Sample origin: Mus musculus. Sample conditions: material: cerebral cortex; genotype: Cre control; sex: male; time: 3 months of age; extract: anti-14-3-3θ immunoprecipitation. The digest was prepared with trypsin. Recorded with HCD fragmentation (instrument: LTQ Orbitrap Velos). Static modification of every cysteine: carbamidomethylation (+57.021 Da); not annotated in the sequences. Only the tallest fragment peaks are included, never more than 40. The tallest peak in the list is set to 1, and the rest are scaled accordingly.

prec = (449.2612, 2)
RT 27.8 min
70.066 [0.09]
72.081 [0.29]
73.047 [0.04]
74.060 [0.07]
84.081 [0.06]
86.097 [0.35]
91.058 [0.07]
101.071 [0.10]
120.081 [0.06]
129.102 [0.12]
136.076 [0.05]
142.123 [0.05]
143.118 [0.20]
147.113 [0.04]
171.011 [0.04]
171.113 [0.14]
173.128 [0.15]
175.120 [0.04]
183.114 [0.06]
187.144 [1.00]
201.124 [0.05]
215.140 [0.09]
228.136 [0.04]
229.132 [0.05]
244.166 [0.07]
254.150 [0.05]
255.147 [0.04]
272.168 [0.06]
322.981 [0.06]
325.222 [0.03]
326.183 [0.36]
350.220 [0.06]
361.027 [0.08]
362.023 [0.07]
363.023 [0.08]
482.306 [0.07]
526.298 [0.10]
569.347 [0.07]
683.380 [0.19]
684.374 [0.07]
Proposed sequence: TINSPLRP [low, 60%]
Measured neutral mass: 896.508 Da
Assigned peaks: 272.17 (y2+) | 482.31 (y4+) | 569.35 (y5+) | 683.38 (y6+) | 215.14 (b2+) | 255.15 (y2-NH3+) | 74.06 (a1+) | 187.14 (a2+) | 70.07 (imm P) | 86.10 (imm L/I)